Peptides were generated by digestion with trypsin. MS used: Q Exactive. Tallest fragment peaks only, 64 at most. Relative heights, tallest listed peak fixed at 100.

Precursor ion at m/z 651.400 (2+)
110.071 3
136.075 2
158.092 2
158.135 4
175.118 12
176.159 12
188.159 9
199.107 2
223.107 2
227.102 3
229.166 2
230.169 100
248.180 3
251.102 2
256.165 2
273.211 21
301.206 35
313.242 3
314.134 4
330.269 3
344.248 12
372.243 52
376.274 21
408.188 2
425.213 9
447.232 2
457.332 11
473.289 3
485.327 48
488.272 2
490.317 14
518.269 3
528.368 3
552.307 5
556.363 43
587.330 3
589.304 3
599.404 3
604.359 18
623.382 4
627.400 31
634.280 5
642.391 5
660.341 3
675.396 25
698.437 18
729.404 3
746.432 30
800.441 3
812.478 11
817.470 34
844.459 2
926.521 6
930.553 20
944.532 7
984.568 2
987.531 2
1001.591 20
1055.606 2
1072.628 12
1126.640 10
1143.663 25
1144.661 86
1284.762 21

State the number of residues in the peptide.
A total of 9 residues.

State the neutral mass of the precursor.
By the relation M = (m/z − 1.00728) × 2, M is 1300.785 Da.

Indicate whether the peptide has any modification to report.
Yes. Reportable: a TMT 6/10/11-plex tag on the N-terminus and a TMT 6/10/11-plex tag on K9.

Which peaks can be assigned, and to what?
376.274 (y1), 490.317 (y2), 604.359 (y3), 675.396 (y4), 746.432 (y5), 817.470 (y6), 930.553 (y7), 1001.591 (y8), 301.206 (b1), 372.243 (b2), 485.327 (b3), 556.363 (b4), 627.400 (b5), 698.437 (b6), 812.478 (b7), 926.521 (b8), 473.289 (y2-17), 587.330 (y3-17), 729.404 (y5-17), 800.441 (y6-17), 984.568 (y8-17), 273.211 (a1), 344.248 (a2), 457.332 (a3), 528.368 (a4), 599.404 (a5), 642.391 (precursor-18(2+)), 256.165 (internal-ALA), 230.169 (whole tag)

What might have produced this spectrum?
1. (+229.16)-AALAAANNK(+229.16): firm, 99%

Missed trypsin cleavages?
No, none.

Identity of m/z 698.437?
You are looking at b6 at m/z 698.437, which corresponds to the first 6 residues (AALAAA), charge 1+.

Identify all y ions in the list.
y1, y2, y3, y4, y5, y6, y7 and y8.

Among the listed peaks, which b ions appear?
b1, b2, b3, b4, b5, b6, b7 and b8.